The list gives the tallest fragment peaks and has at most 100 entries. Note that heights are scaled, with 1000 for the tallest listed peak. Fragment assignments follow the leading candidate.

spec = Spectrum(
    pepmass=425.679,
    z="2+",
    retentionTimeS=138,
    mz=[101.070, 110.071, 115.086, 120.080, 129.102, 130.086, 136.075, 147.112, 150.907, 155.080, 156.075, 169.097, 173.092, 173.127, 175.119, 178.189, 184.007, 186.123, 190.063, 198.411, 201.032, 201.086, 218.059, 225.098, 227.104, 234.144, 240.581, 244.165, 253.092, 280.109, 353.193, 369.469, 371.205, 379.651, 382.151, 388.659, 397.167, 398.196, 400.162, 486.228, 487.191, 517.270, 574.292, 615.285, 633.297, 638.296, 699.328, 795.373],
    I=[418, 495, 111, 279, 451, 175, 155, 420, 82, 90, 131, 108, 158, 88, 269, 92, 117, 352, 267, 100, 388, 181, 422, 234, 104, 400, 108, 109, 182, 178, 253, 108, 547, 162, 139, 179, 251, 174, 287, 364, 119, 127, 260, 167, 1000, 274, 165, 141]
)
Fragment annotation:
y1 147.11
y2 234.14
y3 371.21
y4 486.23
y5 633.30
y6(2+) 397.17
b2 218.06
y1-H2O 129.10
y1-NH3 130.09
y3-H2O 353.19
y5-H2O 615.29
a2 190.06
int(HS) 225.10
int(DH) 253.09
int(FDH) 400.16
int(FDHS) 487.19
imm H 110.07
imm F 120.08
Putative peptide: GC[Carbamidomethyl]FDHSK
ID confidence: 99%
Chemical formula: C35H51N11O12S; Backbone bonds with an ion: 6 of 6; Measured neutral mass: 849.343 Da; Stretches of unproven order: none

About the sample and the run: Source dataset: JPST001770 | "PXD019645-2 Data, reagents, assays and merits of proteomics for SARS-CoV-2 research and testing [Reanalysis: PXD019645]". Cleavage enzyme: trypsin. Acquired on Orbitrap Fusion Lumos.